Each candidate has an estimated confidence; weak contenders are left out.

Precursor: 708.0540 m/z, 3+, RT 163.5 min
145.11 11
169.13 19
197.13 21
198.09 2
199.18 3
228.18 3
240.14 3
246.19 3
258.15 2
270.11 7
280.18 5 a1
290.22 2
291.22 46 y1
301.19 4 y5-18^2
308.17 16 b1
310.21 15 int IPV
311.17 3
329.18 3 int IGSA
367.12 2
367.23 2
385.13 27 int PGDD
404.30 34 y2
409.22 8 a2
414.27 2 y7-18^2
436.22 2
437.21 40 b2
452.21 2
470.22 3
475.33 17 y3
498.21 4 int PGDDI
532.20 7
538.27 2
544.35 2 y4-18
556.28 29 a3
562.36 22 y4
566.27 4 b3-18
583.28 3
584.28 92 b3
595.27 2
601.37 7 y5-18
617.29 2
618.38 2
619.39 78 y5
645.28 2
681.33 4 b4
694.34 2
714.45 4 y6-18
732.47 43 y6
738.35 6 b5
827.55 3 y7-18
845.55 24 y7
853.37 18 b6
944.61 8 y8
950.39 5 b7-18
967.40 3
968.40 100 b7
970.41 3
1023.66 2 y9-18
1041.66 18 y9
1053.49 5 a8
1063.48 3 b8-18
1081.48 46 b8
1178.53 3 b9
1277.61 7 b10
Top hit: [iTRAQ4plex]-YEFPGDDIPVIIGSALK[iTRAQ4plex]
Conf.: 99%
Other candidates: nothing close
Backbone bonds with an ion: 16 of 16
Protein: Elongation factor Tu (tuf, A0A179BLI9)
Position in protein: 161-177

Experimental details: Taxon: Acidithiobacillus ferrooxidans ATCC 53993. The protease used was trypsin. Instrument = TripleTOF 5600.